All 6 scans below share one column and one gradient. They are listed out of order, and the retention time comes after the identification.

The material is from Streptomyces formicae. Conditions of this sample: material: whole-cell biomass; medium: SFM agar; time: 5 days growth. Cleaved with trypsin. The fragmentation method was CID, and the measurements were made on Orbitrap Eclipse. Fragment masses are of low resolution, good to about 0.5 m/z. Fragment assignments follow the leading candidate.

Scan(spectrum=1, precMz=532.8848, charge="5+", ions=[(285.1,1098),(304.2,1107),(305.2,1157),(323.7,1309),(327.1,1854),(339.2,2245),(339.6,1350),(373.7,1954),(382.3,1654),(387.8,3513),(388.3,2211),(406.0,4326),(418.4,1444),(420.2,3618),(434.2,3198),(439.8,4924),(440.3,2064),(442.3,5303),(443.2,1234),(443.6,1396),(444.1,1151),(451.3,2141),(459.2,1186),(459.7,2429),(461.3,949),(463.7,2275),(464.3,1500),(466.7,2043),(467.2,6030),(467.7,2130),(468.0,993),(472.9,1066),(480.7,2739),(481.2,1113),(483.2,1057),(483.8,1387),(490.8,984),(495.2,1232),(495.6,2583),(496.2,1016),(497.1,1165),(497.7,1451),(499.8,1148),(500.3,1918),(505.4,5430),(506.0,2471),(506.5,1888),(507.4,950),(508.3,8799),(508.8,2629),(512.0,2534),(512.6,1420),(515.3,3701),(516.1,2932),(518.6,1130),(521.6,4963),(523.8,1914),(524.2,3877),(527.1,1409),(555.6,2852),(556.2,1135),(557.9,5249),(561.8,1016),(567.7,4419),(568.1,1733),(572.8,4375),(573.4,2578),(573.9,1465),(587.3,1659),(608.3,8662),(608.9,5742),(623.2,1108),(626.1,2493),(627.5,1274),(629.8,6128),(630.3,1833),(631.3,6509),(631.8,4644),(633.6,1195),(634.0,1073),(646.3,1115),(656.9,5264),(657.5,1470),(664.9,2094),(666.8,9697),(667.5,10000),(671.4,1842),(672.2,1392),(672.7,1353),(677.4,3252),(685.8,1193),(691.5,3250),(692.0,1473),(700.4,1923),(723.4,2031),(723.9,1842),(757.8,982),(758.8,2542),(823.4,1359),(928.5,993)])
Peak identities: 451.3 y1, 608.3 y8^2, 406.0 y8^3, 664.9 y9^2, 700.4 y10^2, 629.8 y13^3, 442.3 b1, 646.3 b3, 387.8 b4^2, 631.3 b7^2, 666.8 b8^2, 723.4 b9^2, 823.4 b11^2, 691.5 y15^3 or y10-18^2, 443.2 b1 13C
ID: [TMTpro]-HFGQWWDALAEHGVDRK[TMTpro] (confidence 99%)
RT (min): 79.3

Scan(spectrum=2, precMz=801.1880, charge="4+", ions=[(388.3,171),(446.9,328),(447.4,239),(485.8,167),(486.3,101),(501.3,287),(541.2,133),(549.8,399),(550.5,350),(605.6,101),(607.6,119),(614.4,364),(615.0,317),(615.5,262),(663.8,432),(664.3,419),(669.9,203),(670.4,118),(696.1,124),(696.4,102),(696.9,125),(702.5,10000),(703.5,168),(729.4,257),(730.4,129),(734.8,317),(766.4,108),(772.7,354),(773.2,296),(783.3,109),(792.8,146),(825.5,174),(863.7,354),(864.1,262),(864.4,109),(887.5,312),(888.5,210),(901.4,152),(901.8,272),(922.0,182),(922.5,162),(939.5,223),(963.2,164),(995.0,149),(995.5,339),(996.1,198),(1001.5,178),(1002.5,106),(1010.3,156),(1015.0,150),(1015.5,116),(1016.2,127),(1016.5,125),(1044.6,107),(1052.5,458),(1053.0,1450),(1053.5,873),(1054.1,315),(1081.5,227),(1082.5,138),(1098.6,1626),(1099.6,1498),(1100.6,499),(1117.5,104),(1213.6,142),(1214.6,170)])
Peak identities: 501.3 y5, 614.4 y6, 729.4 y7, 887.5 y9, 1098.6 y11, 549.8 y11^2, 669.9 b9^2, 1053.0 b16^2, 702.5 b16^3, 1081.5 y11-17, 730.4 y7 13C, 888.5 y9 13C, 1082.5 y11-17 13C
ID: [TMTpro]-LLARPDRPDAVYGLFDPNGTDLLAAAR (confidence 99%)
RT (min): 92.7

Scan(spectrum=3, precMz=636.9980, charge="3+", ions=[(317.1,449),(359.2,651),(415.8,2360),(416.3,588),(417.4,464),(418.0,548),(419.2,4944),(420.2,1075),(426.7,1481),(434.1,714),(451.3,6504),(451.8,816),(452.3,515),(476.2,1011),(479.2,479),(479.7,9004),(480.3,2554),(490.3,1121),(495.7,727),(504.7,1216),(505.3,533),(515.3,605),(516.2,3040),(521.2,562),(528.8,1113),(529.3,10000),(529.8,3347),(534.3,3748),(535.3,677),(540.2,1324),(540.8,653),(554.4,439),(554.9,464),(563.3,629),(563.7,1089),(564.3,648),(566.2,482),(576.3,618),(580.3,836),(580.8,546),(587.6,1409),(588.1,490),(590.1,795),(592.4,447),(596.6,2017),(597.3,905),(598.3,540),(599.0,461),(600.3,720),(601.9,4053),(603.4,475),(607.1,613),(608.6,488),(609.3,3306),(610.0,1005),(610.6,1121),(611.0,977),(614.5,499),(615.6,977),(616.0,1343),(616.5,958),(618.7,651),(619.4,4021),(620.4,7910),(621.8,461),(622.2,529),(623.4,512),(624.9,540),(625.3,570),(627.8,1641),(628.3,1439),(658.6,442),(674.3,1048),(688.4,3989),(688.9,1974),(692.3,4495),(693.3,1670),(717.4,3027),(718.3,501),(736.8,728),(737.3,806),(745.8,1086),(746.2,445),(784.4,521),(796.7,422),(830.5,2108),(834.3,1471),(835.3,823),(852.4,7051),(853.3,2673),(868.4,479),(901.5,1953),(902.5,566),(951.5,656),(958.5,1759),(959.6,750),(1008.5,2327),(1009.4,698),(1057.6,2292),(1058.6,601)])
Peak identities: 419.2 y3, 534.3 y4, 692.3 y6, 852.4 y7, 426.7 y7^2, 951.5 y8, 476.2 y8^2, 1008.5 y9, 504.7 y9^2, 540.2 y10^2, 596.6 y11^2, 717.4 b4, 830.5 b5, 901.5 b6, 958.5 b7, 479.7 b7^2, 1057.6 b8, 529.3 b8^2, 609.3 b9^2, 688.4 b11^2, 674.3 y6-18, 745.8 b12^2 or y14^2, 535.3 y4 13C, 693.3 y6 13C, 718.3 b4 13C, 853.3 y7 13C, 902.5 b6 13C, 959.6 b7 13C, 1009.4 y9 13C, 1058.6 b8 13C
ID: [TMTpro]-DTPVLAGVC[Carbamidomethyl]GTDPFR (confidence 99%)
RT (min): 78.7

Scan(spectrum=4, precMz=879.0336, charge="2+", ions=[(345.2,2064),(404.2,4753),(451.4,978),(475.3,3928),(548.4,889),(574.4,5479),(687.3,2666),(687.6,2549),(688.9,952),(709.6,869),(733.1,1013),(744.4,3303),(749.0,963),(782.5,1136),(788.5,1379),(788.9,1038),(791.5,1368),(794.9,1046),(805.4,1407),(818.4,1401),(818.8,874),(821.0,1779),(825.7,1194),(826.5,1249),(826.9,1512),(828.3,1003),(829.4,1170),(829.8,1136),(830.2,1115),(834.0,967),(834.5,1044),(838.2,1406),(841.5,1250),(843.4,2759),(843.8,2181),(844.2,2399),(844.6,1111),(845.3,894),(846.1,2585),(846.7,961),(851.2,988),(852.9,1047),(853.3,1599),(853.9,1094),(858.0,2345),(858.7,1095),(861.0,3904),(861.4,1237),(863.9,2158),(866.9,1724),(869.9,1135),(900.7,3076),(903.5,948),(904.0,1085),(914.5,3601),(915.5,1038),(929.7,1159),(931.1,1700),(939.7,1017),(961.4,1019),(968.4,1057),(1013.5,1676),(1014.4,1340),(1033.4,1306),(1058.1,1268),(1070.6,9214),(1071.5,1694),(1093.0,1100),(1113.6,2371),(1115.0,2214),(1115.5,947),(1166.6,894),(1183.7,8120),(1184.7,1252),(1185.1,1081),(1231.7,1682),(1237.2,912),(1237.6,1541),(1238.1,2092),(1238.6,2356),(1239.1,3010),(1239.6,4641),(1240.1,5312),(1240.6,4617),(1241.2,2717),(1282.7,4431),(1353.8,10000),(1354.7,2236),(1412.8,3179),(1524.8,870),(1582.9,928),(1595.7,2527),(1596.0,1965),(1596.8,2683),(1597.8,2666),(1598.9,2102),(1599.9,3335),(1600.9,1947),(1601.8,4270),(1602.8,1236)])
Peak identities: 345.2 y3, 914.5 y9, 1013.5 y10, 1070.6 y11, 1183.7 y12, 1282.7 y13, 1353.8 y14, 404.2 b1, 475.3 b2, 574.4 b3, 687.3 b4, 744.4 b5, 843.4 b6, 900.7 b7, 1113.6 b9, 1412.8 b12, 1582.9 b14, 1166.6 b10-18 or y12-17, 869.9 parent-18^2, 915.5 y9 13C, 1014.4 y10 13C, 1071.5 y11 13C, 1354.7 y14 13C
ID: [TMTpro]-VAVLGVGNVALDVAR (confidence 99%)
RT (min): 88.9

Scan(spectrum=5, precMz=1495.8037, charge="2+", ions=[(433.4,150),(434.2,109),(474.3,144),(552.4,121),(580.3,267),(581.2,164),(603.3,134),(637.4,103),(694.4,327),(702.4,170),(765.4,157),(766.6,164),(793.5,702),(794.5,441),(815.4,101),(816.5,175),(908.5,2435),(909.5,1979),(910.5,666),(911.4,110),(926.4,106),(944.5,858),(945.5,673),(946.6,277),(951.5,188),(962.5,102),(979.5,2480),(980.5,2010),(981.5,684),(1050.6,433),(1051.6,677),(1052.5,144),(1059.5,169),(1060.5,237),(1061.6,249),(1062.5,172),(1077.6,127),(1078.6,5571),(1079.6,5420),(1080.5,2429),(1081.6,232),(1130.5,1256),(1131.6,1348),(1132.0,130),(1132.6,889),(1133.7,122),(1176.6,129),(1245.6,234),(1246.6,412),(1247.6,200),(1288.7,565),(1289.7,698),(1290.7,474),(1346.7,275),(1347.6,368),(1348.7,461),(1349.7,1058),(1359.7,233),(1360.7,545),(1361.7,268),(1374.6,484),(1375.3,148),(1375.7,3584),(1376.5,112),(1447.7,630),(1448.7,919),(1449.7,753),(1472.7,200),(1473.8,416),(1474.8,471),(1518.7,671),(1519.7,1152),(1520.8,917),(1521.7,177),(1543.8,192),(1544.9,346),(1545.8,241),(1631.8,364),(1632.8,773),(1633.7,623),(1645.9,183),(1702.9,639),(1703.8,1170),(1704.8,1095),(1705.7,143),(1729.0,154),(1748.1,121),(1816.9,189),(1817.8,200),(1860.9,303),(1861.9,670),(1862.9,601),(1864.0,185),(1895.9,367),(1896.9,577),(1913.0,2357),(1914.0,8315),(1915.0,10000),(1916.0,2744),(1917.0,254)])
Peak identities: 474.3 y4, 702.4 y6, 944.5 y8, 1130.5 y10, 1245.6 y11, 1346.7 y12, 1447.7 y13, 1518.7 y14, 1631.8 y15, 1702.9 y16, 1913.0 y18, 580.3 b2, 694.4 b4, 793.5 b5, 908.5 b6, 979.5 b7, 1078.6 b8, 1288.7 b10, 1359.7 b11, 1860.9 b16, 1060.5 b8-18, 1061.6 b8-17, 1914.0 b17-18, 1050.6 a8, 794.5 b5 13C, 1062.5 b8-17 13C, 1915.0 b17-18 13C
ID: [TMTpro]-QFGGVDAVPIALATTDADEIVETVVR (confidence 99%)
RT (min): 113.2

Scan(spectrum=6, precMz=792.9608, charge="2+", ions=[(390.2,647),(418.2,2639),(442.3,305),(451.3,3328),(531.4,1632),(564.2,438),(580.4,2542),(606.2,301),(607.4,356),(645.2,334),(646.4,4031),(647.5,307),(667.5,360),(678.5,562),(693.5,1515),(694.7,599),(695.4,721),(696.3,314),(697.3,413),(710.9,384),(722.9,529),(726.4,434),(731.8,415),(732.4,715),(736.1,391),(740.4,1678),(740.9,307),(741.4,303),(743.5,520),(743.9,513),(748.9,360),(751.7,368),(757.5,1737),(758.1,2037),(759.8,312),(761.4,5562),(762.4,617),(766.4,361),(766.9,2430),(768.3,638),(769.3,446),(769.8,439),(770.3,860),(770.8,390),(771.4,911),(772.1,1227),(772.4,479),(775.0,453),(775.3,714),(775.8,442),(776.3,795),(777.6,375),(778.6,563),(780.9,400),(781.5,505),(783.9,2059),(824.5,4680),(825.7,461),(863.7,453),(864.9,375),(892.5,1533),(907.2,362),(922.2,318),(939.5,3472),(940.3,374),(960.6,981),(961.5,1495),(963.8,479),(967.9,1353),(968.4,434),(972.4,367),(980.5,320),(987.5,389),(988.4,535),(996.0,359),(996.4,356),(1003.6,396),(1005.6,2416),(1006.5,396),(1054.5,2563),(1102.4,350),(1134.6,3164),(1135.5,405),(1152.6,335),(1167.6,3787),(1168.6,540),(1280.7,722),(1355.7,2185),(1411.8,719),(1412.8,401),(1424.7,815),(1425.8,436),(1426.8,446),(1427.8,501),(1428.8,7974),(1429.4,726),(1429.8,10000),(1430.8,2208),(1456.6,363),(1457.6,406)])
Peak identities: 451.3 y1, 580.4 y2, 693.5 y3, 824.5 y4, 939.5 y5, 1054.5 y6, 1167.6 y7, 418.2 b1, 531.4 b2, 646.4 b3, 761.4 b4, 892.5 b5, 1005.6 b6, 1134.6 b7, 743.5 b4-18, 987.5 b6-18, 390.2 a1, 783.9 parent-18^2, 647.5 b3 13C, 762.4 b4 13C, 825.7 y4 13C, 940.3 y5 13C, 1006.5 b6 13C, 1135.5 b7 13C, 1168.6 y7 13C
ID: [TMTpro]-LLDDMIEK[TMTpro] (confidence 99%)
RT (min): 87.4